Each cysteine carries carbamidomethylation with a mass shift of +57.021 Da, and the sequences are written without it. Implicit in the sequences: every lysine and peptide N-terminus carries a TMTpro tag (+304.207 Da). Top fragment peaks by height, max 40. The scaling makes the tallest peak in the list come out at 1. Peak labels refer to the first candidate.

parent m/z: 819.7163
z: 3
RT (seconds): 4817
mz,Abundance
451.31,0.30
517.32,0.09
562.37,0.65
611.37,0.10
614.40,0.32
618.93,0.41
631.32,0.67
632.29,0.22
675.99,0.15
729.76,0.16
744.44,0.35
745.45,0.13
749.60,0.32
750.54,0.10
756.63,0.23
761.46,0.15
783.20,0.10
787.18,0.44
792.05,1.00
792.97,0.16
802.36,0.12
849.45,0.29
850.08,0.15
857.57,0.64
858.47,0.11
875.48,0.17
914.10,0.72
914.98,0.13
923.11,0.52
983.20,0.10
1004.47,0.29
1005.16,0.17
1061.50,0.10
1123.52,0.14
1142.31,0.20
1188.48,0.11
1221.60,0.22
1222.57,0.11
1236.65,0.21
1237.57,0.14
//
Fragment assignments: 517.32 is y4 | 631.32 is y5 | 744.44 is y6 | 875.48 is y7 | 1061.50 is y9 | 1221.60 is y10 | 611.37 is y10++ | 1123.52 is b7 | 562.37 is b7++ | 1236.65 is b8 | 618.93 is b8++ | 756.63 is b10++ | 792.05 is b11++ | 857.57 is b12++ | 914.10 is b13++ | 1142.31 is b17++ | 632.29 is y5 13C | 745.45 is y6 13C | 1222.57 is y10 13C | 1237.57 is b8 13C
Sequence: ECNMGNLICDAMINN[+0.9840]NLR (confidence 50%) / ECNMGNLICDAMINNN[+0.9840]LR (confidence 30%) / ECNMGNLICDAMIN[+0.9840]NNLR (confidence 5%)
The peaks do not settle the modification site.
Observed mass: 2456.127 Da

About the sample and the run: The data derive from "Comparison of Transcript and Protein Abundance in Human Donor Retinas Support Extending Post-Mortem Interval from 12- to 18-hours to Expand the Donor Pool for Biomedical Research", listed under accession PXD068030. Taxon: Homo sapiens. Conditions of this sample: material: retina (macular punch inferior to fovea); mixed in multiplex: post-mortem interval 12 h and 18 h, 7 donors; fraction: high pH fraction 23% acetonitrile. The proteins were cleaved with trypsin. Instrument and fragmentation method: Orbitrap Eclipse, CID. MS2 resolution: low (0.5 m/z tolerance).